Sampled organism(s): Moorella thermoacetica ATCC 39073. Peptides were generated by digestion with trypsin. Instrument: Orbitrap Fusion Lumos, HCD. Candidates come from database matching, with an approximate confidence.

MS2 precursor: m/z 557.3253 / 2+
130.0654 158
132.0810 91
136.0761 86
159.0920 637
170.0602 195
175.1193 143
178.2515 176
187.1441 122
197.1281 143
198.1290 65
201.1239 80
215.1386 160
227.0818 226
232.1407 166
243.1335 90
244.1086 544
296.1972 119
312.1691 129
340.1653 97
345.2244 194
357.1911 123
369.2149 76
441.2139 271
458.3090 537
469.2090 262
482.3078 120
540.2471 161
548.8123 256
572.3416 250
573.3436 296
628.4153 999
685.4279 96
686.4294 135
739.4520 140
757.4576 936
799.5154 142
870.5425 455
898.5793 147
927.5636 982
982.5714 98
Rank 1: WGLEAVIIGR
Estimated probability: 0.99
Runners-up: nothing close
Modified residues: none | Chemical formula: C52H84N14O13 | Theoretical neutral mass: 1112.6342 Da | Precursor error: +1.6 ppm | Intensity explained: 63% | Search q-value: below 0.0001 | Measured neutral mass: 1112.636 Da | Stretches of unproven order: A5-V6
Annotation: 159.0920 immonium W, 175.1193 y_1, 215.1386 int LE-28, 232.1407 y_2, 243.1335 int LE, 244.1086 b_2, 345.2244 y_3, 357.1911 b_3, 458.3090 y_4, 548.8123 parent-17^2, 628.4153 y_6, 739.4520 y_7-18, 757.4576 y_7, 870.5425 y_8, 927.5636 y_9